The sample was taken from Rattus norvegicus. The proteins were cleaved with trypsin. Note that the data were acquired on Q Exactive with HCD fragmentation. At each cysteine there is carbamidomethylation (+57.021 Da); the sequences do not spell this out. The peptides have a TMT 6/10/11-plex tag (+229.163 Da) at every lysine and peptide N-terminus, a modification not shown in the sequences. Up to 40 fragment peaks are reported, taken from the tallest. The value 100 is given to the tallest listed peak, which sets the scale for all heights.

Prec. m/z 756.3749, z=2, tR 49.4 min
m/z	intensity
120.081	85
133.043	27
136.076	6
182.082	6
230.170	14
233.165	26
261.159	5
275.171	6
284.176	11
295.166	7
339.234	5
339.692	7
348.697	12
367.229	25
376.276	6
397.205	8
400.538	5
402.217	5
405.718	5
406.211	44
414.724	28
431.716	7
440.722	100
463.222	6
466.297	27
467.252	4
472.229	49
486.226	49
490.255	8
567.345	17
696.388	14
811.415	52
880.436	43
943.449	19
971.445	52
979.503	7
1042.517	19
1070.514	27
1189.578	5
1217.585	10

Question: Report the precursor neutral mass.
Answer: 1510.735 Da, the result of (m/z minus 1.00728) times 2.

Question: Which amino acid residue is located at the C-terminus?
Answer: Tyrosine (Y)

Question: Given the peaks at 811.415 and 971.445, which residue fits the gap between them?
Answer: Gap 160.030: cysteine (C) with carbamidomethylation, residue mass 160.031.

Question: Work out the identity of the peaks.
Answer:
182.082 → y(1)
295.166 → y(2)
367.229 → b(1)
466.297 → b(2)
567.345 → b(3)
696.388 → b(4)
811.415 → b(5)
406.211 → b(5)(2+)
971.445 → b(6)
486.226 → b(6)(2+)
1070.514 → b(7)
1217.585 → b(8)
397.205 → b(5)-H2O(2+)
339.234 → a(1)
943.449 → a(6)
1042.517 → a(7)
233.165 → internal FI-CO
261.159 → internal FI
120.081 → imm(F)
133.043 → imm(C(cam))
136.076 → imm(Y)
230.170 → tag ion

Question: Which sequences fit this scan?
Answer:
1. HVTEDCVFIY, confident, 99%

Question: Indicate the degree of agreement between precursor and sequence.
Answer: Expected m/z 756.3737; deviation +1.5 ppm.